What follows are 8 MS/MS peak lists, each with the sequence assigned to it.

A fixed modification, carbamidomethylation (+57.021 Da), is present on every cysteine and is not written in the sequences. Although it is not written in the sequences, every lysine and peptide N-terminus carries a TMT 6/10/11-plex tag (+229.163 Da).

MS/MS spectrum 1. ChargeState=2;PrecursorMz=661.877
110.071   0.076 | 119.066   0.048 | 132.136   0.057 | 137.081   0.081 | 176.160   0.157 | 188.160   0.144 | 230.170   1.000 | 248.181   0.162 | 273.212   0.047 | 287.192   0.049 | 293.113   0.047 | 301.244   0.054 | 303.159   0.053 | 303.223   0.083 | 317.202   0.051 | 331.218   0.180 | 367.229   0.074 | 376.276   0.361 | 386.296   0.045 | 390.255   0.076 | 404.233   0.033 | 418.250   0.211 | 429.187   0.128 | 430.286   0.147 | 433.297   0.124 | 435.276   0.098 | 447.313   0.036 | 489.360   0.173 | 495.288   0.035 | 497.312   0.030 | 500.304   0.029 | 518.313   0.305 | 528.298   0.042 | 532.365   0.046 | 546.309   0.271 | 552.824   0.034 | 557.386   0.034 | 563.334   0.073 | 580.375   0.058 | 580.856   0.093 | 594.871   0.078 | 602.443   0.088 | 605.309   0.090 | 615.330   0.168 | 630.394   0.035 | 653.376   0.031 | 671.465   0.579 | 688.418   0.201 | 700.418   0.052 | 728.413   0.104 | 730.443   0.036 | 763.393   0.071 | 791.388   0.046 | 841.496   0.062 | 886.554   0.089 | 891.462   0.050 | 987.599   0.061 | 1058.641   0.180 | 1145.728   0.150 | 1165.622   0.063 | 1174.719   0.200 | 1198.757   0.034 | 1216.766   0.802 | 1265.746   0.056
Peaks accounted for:
376.276 y1 +K
433.297 y2 +G
532.365 y3 +V
317.202 b1 +S
404.233 b2 +S
605.309 b4 +SN
791.388 b5 +W
763.393 a5
230.170 intact tag
Proposed sequence: SSSNWVGK [probable]
Share of listed intensity explained: 22%
Cleavages seen: 6 of 7
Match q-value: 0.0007

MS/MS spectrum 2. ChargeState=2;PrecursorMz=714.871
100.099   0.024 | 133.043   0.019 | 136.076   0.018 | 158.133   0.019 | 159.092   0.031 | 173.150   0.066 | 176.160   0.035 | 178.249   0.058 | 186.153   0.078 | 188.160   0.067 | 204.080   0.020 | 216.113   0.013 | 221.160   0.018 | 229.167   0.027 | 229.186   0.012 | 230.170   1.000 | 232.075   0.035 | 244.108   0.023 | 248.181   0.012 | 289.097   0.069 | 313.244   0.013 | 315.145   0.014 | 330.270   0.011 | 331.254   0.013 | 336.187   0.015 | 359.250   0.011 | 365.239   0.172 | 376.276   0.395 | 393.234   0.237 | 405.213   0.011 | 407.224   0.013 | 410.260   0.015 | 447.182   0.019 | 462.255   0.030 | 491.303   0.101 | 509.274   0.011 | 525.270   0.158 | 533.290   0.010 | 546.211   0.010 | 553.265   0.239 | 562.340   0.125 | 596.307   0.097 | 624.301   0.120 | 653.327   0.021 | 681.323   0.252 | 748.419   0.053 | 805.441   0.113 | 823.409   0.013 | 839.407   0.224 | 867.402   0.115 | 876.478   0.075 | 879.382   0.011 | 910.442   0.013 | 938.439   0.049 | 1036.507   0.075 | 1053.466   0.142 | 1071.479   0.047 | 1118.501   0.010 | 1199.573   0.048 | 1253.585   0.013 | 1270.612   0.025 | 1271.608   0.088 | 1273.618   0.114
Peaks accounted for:
376.276 y1 +K
491.303 y2 +D
562.340 y3 +A
748.419 y4 +W
805.441 y5 +G
876.478 y6 +A
1036.507 y7 +C
393.234 b1 +Y
553.265 b2 +C
624.301 b3 +A
681.323 b4 +G
867.402 b5 +W
938.439 b6 +A
1053.466 b7 +D
359.250 y1-NH3
365.239 a1
525.270 a2
596.307 a3
653.327 a4
839.407 a5
910.442 a6
204.080 internal CA-CO
216.113 internal GW-CO
232.075 internal CA
244.108 internal GW
289.097 internal CAG
315.145 internal AGW
133.043 immonium C(cam)
136.076 immonium Y
159.092 immonium W
230.170 intact tag
Proposed sequence: YCAGWADK [confident]
Share of listed intensity explained: 81%
Cleavages seen: 7 of 7
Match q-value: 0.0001

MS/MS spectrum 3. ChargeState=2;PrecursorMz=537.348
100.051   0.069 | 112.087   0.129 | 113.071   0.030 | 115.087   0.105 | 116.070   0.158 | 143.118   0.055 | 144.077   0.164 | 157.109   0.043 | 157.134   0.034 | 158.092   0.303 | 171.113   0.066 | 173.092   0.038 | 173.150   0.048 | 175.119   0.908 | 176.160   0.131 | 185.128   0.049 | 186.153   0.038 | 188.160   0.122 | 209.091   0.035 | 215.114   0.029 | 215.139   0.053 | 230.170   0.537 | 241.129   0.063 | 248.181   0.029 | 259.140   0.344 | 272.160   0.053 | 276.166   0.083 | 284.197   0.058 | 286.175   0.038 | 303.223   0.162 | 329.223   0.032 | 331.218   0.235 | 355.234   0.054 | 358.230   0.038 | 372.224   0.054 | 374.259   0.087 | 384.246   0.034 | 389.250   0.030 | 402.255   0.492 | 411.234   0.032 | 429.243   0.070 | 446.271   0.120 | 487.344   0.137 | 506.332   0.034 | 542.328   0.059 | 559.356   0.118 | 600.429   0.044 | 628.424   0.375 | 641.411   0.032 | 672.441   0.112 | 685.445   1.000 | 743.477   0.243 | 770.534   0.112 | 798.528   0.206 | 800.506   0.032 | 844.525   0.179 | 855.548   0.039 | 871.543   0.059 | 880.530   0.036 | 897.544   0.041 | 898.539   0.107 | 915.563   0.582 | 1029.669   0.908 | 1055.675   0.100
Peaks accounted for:
175.119 y1 +R
276.166 y2 +T
389.250 y3 +L
446.271 y4 +G
559.356 y5 +L
672.441 y6 +L
743.477 y7 +A
331.218 b1 +T
402.255 b2 +A
628.424 b4 +LL
685.445 b5 +G
798.528 b6 +L
157.109 y1-H2O
158.092 y1-NH3
259.140 y2-NH3
372.224 y3-NH3
429.243 y4-NH3
542.328 y5-NH3
384.246 b2-H2O
303.223 a1
374.259 a2
487.344 a3
600.429 a4
770.534 a6
143.118 internal LG-CO
157.134 internal AL-CO
171.113 internal LG
185.128 internal AL
215.139 internal LT
272.160 internal GLT
284.197 internal LLG
355.234 internal ALLG
112.087 immonium R-NH3
230.170 intact tag
Proposed sequence: TALLGLTR [confident]
Share of listed intensity explained: 66%
Cleavages seen: 7 of 7
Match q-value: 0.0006

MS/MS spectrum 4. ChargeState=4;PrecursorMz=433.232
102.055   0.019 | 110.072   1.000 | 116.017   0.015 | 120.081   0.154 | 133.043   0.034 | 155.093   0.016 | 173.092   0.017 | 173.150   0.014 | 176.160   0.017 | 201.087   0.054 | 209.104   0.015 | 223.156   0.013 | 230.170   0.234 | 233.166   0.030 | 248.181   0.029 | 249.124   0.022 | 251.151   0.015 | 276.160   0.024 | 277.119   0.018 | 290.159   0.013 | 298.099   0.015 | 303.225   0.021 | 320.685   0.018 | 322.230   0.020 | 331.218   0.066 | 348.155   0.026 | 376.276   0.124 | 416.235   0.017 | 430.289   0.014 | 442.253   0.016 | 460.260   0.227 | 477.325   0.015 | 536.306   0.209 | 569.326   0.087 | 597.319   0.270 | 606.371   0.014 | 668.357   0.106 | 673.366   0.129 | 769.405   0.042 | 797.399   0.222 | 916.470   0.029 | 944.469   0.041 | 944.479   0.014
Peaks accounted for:
376.276 y1 +K
536.306 y2 +C
673.366 y3 +H
331.218 b1 +T
460.260 b2 +E
597.319 b3 +H
668.357 b4 +A
797.399 b5 +E
944.469 b6 +F
442.253 b2-H2O
290.159 b3-H2O(2+)
303.225 a1
569.326 a3
769.405 a5
916.470 a6
173.092 internal AE-CO
201.087 internal AE
209.104 internal HA
223.156 internal LH-CO
249.124 internal EF-CO
251.151 internal LH
277.119 internal EF
298.099 internal HC
348.155 internal AEF
102.055 immonium E
110.072 immonium H
120.081 immonium F
133.043 immonium C(cam)
230.170 intact tag
Proposed sequence: TEHAEFLHCK [confident]
Share of listed intensity explained: 93%
Cleavages seen: 9 of 9
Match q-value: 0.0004

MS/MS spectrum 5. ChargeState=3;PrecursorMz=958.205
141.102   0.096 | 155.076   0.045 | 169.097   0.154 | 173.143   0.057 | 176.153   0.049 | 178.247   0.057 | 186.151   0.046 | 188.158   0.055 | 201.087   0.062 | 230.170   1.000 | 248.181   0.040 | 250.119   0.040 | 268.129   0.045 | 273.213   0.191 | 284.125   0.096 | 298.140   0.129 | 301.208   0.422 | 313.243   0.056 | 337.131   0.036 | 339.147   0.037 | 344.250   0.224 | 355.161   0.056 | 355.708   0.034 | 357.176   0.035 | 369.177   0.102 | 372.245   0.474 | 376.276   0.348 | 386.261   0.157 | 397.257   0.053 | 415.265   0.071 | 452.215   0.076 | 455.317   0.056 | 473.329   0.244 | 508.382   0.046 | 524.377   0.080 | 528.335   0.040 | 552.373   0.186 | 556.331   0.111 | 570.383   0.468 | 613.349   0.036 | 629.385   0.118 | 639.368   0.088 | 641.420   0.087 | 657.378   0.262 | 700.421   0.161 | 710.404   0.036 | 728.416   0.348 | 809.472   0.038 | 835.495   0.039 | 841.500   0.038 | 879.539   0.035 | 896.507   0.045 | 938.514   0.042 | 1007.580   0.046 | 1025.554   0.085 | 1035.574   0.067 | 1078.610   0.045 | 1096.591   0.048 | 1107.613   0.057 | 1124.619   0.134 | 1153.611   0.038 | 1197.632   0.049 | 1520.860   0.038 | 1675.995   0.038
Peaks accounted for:
376.276 y1 +K
473.329 y2 +P
570.383 y3 +P
641.420 y4 +A
841.500 y6 +AE
1124.619 y9 +PGE
1675.995 y12 +PPK
301.208 b1 +A
372.245 b2 +A
556.331 b4 +PS
657.378 b5 +T
728.416 b6 +A
896.507 b8 +PA
1025.554 b9 +E
1096.591 b10 +A
1197.632 b11 +T
455.317 y2-H2O
552.373 y3-H2O
639.368 b5-H2O
710.404 b6-H2O
273.213 a1
344.250 a2
528.335 a4
629.385 a5
700.421 a6
141.102 internal AP-CO
169.097 internal AP
201.087 internal AE
284.125 internal PGE
298.140 internal PAE
355.161 internal PGEA
357.176 internal APST
369.177 internal APAE
809.472 internal PKPGEA
835.495 internal PPKPGE
230.170 intact tag
Proposed sequence: AAPSTAPAEATPPKPGEAEAPPK [confident]
Share of listed intensity explained: 80%
Cleavages seen: 15 of 22
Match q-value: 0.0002

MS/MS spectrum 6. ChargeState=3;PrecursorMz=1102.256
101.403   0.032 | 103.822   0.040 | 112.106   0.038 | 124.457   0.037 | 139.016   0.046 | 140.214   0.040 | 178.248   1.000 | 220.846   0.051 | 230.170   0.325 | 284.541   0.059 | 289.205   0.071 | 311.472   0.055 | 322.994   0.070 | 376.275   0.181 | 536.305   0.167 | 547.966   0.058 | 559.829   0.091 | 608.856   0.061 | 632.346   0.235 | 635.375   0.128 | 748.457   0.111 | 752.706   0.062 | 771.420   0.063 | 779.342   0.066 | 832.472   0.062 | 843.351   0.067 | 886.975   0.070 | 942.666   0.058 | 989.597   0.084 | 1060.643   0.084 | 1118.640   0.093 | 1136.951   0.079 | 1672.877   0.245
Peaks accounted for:
376.275 y1 +K
536.305 y2 +C
635.375 y3 +V
748.457 y4 +L
1060.643 y7 +ALQ
632.346 b4
989.597 b5 +K
1118.640 b6 +E
559.829 b6(2+)
1672.877 b12
289.205 a1
230.170 intact tag
Proposed sequence: SLSDKEPSSGPEVSEEQALQLVCK [probable]
Share of listed intensity explained: 46%
Cleavages seen: 9 of 23
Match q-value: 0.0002

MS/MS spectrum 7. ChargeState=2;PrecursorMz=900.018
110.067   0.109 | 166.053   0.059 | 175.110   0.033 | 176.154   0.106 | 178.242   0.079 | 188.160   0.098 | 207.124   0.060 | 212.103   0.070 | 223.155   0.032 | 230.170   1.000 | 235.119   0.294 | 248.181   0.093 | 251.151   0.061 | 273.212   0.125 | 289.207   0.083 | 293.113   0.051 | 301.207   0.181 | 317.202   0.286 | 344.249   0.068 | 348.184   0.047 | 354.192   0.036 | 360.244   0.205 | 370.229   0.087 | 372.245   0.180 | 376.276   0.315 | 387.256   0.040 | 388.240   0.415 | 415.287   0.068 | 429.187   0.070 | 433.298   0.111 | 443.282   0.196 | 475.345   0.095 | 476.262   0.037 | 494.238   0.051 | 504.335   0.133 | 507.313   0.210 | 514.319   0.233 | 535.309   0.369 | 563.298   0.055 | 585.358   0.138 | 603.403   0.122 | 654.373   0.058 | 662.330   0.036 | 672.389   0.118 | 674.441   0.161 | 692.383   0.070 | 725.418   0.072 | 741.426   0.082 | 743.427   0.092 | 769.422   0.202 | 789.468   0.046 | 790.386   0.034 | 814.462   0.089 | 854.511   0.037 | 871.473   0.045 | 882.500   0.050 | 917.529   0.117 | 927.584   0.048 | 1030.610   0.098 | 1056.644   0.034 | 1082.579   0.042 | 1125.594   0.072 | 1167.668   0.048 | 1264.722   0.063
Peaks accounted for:
376.276 y1 +K
475.345 y2 +V
603.403 y3 +Q
674.441 y4 +A
789.468 y5 +D
917.529 y6 +Q
1030.610 y7 +L
1167.668 y8 +H
1264.722 y9 +P
317.202 b1 +S
388.240 b2 +A
535.309 b3 +F
769.422 b5 +PH
882.500 b6 +L
1125.594 b8 +QD
563.298 b8(2+)
370.229 b2-H2O
289.207 a1
360.244 a2
507.313 a3
741.426 a5
854.511 a6
476.262 internal PHLQ
494.238 internal HLQD
662.330 internal PHLQDA
230.170 intact tag
Proposed sequence: SAFPHLQDAQVK [confident]
Share of listed intensity explained: 56%
Cleavages seen: 11 of 11
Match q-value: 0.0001

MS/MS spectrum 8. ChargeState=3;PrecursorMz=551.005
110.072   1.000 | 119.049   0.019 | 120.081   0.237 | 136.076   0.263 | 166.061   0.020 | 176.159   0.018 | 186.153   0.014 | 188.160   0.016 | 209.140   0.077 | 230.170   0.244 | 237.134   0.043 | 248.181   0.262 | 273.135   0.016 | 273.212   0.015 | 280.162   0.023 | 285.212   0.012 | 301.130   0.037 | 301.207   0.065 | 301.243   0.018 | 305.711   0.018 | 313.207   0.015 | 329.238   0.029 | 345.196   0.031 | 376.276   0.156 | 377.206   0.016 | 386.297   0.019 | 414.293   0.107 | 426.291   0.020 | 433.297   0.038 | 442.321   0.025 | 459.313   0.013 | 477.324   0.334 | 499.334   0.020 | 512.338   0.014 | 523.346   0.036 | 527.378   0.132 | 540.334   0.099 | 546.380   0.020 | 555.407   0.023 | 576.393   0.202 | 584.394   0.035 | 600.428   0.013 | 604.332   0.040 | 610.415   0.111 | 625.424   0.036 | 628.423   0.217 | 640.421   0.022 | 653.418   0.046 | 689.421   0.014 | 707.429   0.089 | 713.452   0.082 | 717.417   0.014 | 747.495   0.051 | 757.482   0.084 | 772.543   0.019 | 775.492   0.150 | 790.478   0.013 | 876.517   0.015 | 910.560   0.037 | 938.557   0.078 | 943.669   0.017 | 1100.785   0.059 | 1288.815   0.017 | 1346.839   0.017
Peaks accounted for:
376.276 y1 +K
477.324 y2 +T
576.393 y3 +V
713.452 y4 +H
876.517 y5 +Y
301.207 b1 +A
414.293 b2 +L
527.378 b3 +L
628.423 b4 +T
775.492 b5 +F
938.557 b6 +Y
459.313 y2-H2O
610.415 b4-H2O
757.482 b5-H2O
273.212 a1
386.297 a2
600.428 a4
747.495 a5
910.560 a6
209.140 internal HV-CO
237.134 internal HV
273.135 internal YH-CO
301.130 internal YH
110.072 immonium H
120.081 immonium F
136.076 immonium Y
230.170 intact tag
Proposed sequence: ALLTFYHVTK [confident]
Share of listed intensity explained: 75%
Cleavages seen: 9 of 9
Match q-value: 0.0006

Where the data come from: Taxon: Homo sapiens. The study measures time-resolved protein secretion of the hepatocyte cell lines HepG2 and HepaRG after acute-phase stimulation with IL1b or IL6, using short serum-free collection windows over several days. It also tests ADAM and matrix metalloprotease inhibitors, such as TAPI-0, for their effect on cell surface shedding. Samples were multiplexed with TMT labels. Secretomes dried, processed by SP3, digested with trypsin/LysC, TMT-labelled, pooled, high-pH reversed-phase fractionated into 8 fractions; nanoLC C18 50 cm, DDA on Q Exactive Plus or Orbitrap Fusion Lumos. Peptides were produced with trypsin as the protease.